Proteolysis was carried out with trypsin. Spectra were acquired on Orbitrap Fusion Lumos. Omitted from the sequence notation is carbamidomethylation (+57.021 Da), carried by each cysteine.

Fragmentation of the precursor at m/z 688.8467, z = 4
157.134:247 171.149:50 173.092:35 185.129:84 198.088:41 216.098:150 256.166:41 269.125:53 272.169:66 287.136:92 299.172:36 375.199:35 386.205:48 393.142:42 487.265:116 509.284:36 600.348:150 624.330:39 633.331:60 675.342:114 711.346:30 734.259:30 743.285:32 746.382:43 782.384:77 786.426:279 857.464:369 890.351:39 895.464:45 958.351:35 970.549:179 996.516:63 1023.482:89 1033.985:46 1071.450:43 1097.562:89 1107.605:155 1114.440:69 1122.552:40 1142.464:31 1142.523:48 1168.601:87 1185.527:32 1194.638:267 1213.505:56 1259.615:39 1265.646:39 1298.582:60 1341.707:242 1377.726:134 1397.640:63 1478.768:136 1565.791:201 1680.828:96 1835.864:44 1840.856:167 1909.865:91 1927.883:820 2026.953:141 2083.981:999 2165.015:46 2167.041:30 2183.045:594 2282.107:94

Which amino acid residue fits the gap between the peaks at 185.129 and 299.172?
Between the peaks lies a gap of 114.043, matching asparagine (N), for which the residue mass is 114.043.

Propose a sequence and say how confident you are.
AINTAVVGVSCDSHFSHLAWINTPR (very strong, 99%)

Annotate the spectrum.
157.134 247 a2
171.149 50 ?
173.092 35 internal TA
185.129 84 b2
198.088 41 internal NT-H2O
216.098 150 internal NT
256.166 41 internal VVG
269.125 53 internal NTA-H2O
272.169 66 y2
287.136 92 internal NTA
299.172 36 b3
375.199 35 ?
386.205 48 internal NTAV
393.142 42 ?
487.265 116 y4
509.284 36 ?
600.348 150 y5
624.330 39 ?
633.331 60 ?
675.342 114 ?
711.346 30 ?
734.259 30 ?
743.285 32 ?
746.382 43 ?
782.384 77 ?
786.426 279 y6
857.464 369 y7
890.351 39 ?
895.464 45 ?
958.351 35 ?
970.549 179 y8
996.516 63 ?
1023.482 89 ?
1033.985 46 y18-NH3^2
1071.450 43 ?
1097.562 89 ?
1107.605 155 y9
1114.440 69 ?
1122.552 40 ?
1142.464 31 ?
1142.523 48 ?
1168.601 87 ?
1185.527 32 ?
1194.638 267 y10
1213.505 56 ?
1259.615 39 ?
1265.646 39 ?
1298.582 60 ?
1341.707 242 y11
1377.726 134 ?
1397.640 63 ?
1478.768 136 y12
1565.791 201 y13
1680.828 96 y14
1835.864 44 ?
1840.856 167 y15
1909.865 91 y16-H2O
1927.883 820 y16
2026.953 141 y17
2083.981 999 y18
2165.015 46 ?
2167.041 30 ?
2183.045 594 y19
2282.107 94 y20
Probable co-eluting peptide: NDYIWDHVNYAGAVTGDR/3 at m/z 689.32, with 393.142 [b3], 675.342 [y7], 746.382 [y8], 1023.482 [y10], 1122.552 [y11], 1259.615 [y12]